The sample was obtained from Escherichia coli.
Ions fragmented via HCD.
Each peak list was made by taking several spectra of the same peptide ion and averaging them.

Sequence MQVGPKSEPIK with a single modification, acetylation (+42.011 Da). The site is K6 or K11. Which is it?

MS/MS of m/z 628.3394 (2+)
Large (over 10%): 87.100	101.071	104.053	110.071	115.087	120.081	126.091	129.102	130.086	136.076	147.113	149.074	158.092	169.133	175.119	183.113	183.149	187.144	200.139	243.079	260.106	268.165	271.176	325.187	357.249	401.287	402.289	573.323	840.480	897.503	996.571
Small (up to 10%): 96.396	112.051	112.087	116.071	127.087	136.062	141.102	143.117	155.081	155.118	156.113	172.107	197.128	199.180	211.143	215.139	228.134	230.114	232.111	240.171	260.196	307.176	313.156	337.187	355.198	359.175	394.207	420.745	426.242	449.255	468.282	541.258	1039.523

So it is K6: MQVGPK[+42.0106]SEPIK. The fragment evidence, y1 at 147.113, y3 at 357.249 and y5 at 573.323, agrees with K6 but not with K11.

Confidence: very high
Ion assignments:
mz,ion
101.071,Imm-Q
104.053,Imm-M
126.091,Imm-K(ac)-NH3
129.102,y1-H2O
130.086,y1-NH3
143.117,Imm-K(ac)
147.113,y1
232.111,a2
243.079,b2-NH3
260.106,b2
260.196,y2
325.187,internal-GPK[+42.0106]
337.187,internal-PK[+42.0106]S-H2O
355.198,internal-PK[+42.0106]S
357.249,y3
359.175,b3
420.745,y7 2+
449.255,y8 2+
468.282,y4-H2O
573.323,y5
840.480,y7
897.503,y8
996.571,y9